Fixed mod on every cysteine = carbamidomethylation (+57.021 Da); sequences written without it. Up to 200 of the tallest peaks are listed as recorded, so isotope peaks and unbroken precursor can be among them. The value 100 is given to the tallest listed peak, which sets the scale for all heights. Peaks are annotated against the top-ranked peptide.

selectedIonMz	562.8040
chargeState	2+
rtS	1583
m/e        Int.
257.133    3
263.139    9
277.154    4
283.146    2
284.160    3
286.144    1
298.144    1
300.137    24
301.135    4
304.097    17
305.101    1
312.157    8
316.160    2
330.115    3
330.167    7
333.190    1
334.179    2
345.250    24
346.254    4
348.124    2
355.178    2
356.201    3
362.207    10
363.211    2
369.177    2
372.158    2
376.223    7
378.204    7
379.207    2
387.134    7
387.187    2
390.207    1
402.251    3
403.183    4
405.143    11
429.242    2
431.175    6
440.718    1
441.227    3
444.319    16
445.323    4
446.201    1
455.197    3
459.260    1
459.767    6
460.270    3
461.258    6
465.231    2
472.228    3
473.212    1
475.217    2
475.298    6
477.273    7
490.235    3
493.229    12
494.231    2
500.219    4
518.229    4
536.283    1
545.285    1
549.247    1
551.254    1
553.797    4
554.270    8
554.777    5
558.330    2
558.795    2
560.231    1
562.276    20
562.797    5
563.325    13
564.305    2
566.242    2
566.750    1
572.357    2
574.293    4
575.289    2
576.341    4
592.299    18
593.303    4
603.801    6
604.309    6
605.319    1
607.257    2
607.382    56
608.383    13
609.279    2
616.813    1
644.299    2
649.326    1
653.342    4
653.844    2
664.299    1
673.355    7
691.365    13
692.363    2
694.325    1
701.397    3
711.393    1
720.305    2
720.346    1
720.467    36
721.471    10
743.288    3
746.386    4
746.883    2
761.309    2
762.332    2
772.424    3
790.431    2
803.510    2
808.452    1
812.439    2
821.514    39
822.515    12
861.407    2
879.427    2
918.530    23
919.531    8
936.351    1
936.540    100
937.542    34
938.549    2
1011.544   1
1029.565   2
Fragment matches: y3+ +VVK at 345.250, y4+ +V at 444.319, y5+ +Y at 607.382, y6+ +L at 720.467, y7+ +T at 821.514, y8+ +D at 936.540, b3+ +GMD at 304.097, b4+ +T at 405.143, b5+ +L at 518.229, b8+ +YVV at 879.427, y7-H2O+ at 803.510, y8-H2O+ at 918.530, y8-H2O++ at 459.767, b4-H2O+ at 387.134, b5-H2O+ at 500.219, a5+ at 490.235, p-H2O++ at 553.797, int(YV) at 263.139, int(LY) at 277.154, int(DTL-H2O) at 312.157, int(DTL) at 330.167, int(MDT) at 348.124, int(YVV) at 362.207, int(LYV) at 376.223, int(TLY) at 378.204, int(TLYV) at 477.273, int(DTLY) at 493.229, b3+ M+1 at 305.101, y3+ M+1 at 346.254, int(YVV) M+1 at 363.211, int(TLY) M+1 at 379.207, y4+ M+1 at 445.323, y8-H2O++ M+1 at 460.270, int(DTLY) M+1 at 494.231, y5+ M+1 at 608.383, y6+ M+1 at 721.471, y7+ M+1 at 822.515, y8-H2O+ M+1 at 919.531, y8+ M+1 at 937.542, y8+ M+2 at 938.549
Sequences that fit: {"GMDTLYVVVK": "99%"}
Mods: none
Mass error: -1.1 ppm
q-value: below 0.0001
Source protein: DUF2169 domain-containing protein (MXAN_2096, Q1DAJ9)
Neutral mass: 1123.593 Da

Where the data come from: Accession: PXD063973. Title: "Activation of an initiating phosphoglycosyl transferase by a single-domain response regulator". The specimen is from Myxococcus xanthus DK 1622. Digestion: trypsin. The instrument was Orbitrap Exploris 480, and the fragmentation method was HCD.